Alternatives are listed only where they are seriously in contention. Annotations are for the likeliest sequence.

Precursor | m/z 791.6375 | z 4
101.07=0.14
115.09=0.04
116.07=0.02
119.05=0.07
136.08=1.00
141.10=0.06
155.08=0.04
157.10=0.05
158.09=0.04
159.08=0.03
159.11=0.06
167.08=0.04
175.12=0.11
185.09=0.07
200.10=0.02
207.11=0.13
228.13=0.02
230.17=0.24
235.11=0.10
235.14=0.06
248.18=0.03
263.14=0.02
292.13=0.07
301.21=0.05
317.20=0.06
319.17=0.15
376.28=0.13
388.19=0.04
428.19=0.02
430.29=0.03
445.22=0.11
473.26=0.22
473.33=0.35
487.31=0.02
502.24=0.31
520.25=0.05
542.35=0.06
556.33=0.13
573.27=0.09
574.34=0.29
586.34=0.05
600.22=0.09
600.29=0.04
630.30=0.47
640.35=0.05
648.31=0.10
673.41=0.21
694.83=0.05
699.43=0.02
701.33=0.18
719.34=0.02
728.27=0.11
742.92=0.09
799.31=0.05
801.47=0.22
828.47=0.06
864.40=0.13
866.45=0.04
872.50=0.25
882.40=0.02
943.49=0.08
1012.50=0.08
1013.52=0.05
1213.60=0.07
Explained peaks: 101.07: imm(Q), 136.08: imm(Y), 157.10: int(PS-CO), 158.09: y1-NH3, 159.08: int(SA), 167.08: int(PS-H2O), 175.12: y1, 185.09: int(PS), 200.10: int(QA), 207.11: int(YA-CO), 228.13: int(VQ), 230.17: tag ion, 235.11: int(YA), 235.14: int(VY-CO), 263.14: int(VY), 292.13: int(YGA), 317.20: b1, 319.17: y3, 388.19: y4-H3PO4, 430.29: b2, 445.22: y5-H3PO4, 487.31: b3, 502.24: y6-H3PO4, 556.33: b4-H2O, 573.27: y7-H3PO4, 574.34: b4, 600.22: y6, 630.30: y8-H3PO4, 673.41: b5, 701.33: y9-H3PO4, 728.27: y8, 799.31: y9, 801.47: b6, 864.40: y10-H3PO4, 872.50: b7
Hits:
* [TMT6plex]-SLGSVQAPSYGARPVSSAASVYAGAGGS[Phospho]GSR: 85%
* [TMT6plex]-SLGSVQAPSYGARPVSSAASVYAGAGGSGS[Phospho]R: 15%
Precursor mass error: -2.8 ppm
Matched intensity: 72%
Cleavages seen: 12 of 30
From protein: Keratin, type I cytoskeletal 18 (KRT18, P05783)
Protein positions: 15-45
Protein's organism: Homo sapiens
Measured neutral mass: 3162.521 Da

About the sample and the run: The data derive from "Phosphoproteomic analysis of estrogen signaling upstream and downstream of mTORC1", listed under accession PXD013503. Species sampled: Homo sapiens. Recorded for this sample: strain: MCF-7; material: cells; mixed conditions: estrogen; estrogen plus rapamycin. What were the spectra measured on? Q Exactive.